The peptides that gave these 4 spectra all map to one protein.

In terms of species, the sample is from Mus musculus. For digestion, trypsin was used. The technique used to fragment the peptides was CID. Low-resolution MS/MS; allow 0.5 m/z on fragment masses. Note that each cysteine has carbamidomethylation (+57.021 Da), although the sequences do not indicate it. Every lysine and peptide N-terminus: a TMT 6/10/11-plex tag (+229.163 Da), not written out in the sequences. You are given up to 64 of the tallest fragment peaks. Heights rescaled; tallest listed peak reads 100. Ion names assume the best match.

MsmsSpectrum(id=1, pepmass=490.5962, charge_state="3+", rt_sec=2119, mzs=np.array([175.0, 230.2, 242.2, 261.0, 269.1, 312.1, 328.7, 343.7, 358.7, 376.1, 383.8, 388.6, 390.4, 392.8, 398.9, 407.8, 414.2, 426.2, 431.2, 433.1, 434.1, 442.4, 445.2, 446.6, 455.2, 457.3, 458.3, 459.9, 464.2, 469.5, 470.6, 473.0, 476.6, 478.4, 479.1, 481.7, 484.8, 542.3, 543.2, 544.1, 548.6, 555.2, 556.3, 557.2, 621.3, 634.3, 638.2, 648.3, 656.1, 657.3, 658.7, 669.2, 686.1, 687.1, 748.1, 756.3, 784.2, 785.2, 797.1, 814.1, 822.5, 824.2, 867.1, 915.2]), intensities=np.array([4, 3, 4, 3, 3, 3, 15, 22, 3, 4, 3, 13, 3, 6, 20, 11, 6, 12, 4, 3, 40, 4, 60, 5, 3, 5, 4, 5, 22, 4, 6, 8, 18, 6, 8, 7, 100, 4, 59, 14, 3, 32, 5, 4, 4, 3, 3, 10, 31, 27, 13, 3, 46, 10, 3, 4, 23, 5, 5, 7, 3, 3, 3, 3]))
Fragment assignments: 175.0 = y1, 312.1 = y2, 328.7 = b4 2+, 343.7 = y5 2+, 398.9 = y6-H2O 2+ or y6-NH3 2+, 407.8 = y6 2+, 414.2 = b2, 426.2 = y3, 464.2 = y7 2+, 484.8 = precursor-H2O 3+, 543.2 = b3, 544.1 = b3 isotope, 555.2 = y4, 556.3 = y4 isotope, 638.2 = b4-H2O, 648.3 = b9 2+, 656.1 = b4, 686.1 = y5, 687.1 = y5 isotope, 784.2 = b5, 785.2 = b5 isotope, 814.1 = y6, 915.2 = b6
Interpretation: ALELQMENHR
P(correct): 99%

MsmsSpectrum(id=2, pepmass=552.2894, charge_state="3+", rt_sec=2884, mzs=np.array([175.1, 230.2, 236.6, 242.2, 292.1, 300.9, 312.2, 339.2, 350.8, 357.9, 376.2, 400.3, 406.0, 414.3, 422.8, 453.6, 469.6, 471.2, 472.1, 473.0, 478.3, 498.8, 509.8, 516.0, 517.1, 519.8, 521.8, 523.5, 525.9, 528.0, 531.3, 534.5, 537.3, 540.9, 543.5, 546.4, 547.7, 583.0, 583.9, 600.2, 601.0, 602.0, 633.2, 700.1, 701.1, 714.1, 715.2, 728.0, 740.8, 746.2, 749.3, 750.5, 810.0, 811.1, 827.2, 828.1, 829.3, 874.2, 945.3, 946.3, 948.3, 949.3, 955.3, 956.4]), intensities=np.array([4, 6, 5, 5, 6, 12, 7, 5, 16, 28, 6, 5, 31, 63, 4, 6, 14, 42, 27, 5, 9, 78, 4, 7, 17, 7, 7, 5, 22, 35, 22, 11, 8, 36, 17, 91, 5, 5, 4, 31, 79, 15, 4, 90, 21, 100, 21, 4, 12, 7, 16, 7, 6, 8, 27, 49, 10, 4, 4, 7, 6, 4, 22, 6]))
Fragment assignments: 300.9 = y4 2+ or b3 2+, 350.8 = y5 2+, 357.9 = b1, 414.3 = b5 2+ or y6 2+, 471.2 = b2 or y7 2+, 478.3 = b6 2+, 528.0 = y8 2+ or b7 2+, 546.4 = precursor-H2O 3+, 600.2 = b3, 601.0 = y4, 602.0 = y4 isotope, 700.1 = y5, 701.1 = y5 isotope, 714.1 = b4, 715.2 = b4 isotope, 740.8 = b10 2+, 811.1 = y6-NH3, 827.2 = b5, 828.1 = y6, 829.3 = y6 isotope, 955.3 = b6, 956.4 = b6 isotope
Interpretation: QLENLQVECHR
P(correct): 99%

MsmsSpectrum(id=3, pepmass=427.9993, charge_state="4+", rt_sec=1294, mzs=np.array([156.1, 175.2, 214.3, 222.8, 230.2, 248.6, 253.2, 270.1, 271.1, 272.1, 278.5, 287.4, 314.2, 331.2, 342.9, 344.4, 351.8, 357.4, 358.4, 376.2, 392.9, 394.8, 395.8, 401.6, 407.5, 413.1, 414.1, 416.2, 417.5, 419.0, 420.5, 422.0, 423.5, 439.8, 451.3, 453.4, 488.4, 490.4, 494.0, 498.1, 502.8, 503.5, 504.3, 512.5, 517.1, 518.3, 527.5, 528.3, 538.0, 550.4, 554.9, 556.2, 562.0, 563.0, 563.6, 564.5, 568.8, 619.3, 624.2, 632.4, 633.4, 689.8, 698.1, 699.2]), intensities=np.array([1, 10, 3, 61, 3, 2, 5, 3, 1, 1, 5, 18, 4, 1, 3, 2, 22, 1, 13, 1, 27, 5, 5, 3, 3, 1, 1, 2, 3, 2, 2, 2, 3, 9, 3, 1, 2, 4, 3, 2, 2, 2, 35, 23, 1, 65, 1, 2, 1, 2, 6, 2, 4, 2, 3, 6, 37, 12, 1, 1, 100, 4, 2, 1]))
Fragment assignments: 175.2 = y1, 222.8 = y3 2+, 287.4 = y4 2+, 314.2 = y2-NH3, 351.8 = y5 2+, 358.4 = b1 or b2 2+, 416.2 = y6 2+, 439.8 = b3 2+, 504.3 = b4 2+, 512.5 = b8 3+, 568.8 = b5 2+, 633.4 = b6 2+, 689.8 = b7 2+
Interpretation: QKYEEEIRR
P(correct): 99%

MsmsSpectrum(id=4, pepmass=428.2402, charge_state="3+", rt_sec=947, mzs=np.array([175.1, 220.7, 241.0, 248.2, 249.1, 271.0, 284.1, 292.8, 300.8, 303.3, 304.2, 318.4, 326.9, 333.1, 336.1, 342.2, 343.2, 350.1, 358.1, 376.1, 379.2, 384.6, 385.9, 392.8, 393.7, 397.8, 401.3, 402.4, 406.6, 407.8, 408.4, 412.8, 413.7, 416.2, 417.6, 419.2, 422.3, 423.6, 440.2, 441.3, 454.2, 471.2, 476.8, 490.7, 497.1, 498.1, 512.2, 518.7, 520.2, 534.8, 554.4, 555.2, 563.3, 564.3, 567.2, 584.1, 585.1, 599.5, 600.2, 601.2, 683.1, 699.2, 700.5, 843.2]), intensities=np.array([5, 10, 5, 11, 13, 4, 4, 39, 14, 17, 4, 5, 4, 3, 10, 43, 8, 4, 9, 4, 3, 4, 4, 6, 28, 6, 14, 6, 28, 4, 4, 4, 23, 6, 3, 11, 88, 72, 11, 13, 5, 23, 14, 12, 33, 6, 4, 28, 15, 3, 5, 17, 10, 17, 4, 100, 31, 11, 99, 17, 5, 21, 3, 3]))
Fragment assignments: 175.1 = y1, 220.7 = y3 2+, 249.1 = y4 2+, 292.8 = y5 2+, 303.3 = y2, 342.2 = y6 2+, 350.1 = b4 2+, 393.7 = b5 2+, 406.6 = y7 2+, 440.2 = y3, 454.2 = b2-NH3, 471.2 = b2, 490.7 = b7 2+, 497.1 = y4, 498.1 = y4 isotope, 555.2 = b8 2+, 584.1 = y5, 585.1 = y5 isotope, 600.2 = b3, 601.2 = b3 isotope, 683.1 = y6, 699.2 = b4
Interpretation: LQEVSGHQR
P(correct): 99%

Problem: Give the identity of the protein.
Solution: Kinesin heavy chain isoform 5A (Kif5a, P33175).

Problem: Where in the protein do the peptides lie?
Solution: QKYEEEIRR (415-423), LQEVSGHQR (536-544), QLENLQVECHR (607-617), ALELQMENHR (698-707).

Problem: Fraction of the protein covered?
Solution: 39 of 1027 residues, which is 4%.